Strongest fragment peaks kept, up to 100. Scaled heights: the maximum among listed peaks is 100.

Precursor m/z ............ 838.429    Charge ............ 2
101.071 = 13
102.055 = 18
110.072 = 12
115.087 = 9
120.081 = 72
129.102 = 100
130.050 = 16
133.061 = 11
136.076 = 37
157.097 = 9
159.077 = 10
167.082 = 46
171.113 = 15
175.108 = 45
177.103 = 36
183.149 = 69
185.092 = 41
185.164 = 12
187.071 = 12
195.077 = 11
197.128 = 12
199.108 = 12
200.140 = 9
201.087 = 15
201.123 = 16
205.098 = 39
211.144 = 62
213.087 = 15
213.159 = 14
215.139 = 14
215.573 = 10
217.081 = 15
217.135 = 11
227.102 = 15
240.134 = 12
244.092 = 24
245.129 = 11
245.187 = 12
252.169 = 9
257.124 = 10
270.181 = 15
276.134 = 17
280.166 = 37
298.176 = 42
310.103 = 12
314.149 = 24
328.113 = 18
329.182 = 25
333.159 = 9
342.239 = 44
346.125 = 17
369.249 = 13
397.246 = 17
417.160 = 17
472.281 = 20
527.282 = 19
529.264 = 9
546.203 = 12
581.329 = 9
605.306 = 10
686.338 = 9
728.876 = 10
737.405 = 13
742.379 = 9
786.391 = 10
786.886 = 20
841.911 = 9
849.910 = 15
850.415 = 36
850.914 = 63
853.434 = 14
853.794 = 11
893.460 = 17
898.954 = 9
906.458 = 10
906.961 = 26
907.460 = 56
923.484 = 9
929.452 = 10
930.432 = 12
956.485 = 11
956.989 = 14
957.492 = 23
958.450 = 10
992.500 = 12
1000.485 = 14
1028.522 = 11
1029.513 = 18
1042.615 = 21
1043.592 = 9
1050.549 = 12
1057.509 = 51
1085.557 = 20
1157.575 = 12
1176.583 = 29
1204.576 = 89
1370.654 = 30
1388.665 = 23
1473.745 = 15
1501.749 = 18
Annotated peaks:
y2 +VG: 175.108
y5 +PSI: 472.281
y10: 1042.615
b2 +GF: 205.098
b3 +A: 276.134
b4 +G: 333.159
b10: 958.450
b11 +V: 1057.509
b11^2+: 529.264
b12 +F: 1204.576
b14 +PS: 1388.665
b15 +I: 1501.749
y2-H2O: 157.097
y3-H2O: 270.181
b14-H2O: 1370.654
b15-H2O^2+: 742.379
a2: 177.103
a11: 1029.513
a12: 1176.583
int. AGD: 244.092
int. PSI-H2O: 280.166
int. PSI: 298.176
int. PSIV: 397.246
immonium F: 120.081
Best hit: GFAGDDAPRAVFPSIVG
Estimated probability: 0.99
Modifications: none; Molecular formula: C76H114N20O23; Monoisotopic mass: 1674.8366 Da; Cleavages seen: 9 of 16

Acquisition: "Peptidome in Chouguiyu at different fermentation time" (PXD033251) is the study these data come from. Species: Siniperca chuatsi. Sample conditions: material: fermented fish (Chouguiyu); treatment: spontaneous fermentation; time: 8 days fermentation; extract: peptide extract (0.01 M HCl, ethanol deproteinised). The peptides were not produced by a protease digestion step. Fragment spectra were generated by HCD and measured on Q Exactive HF.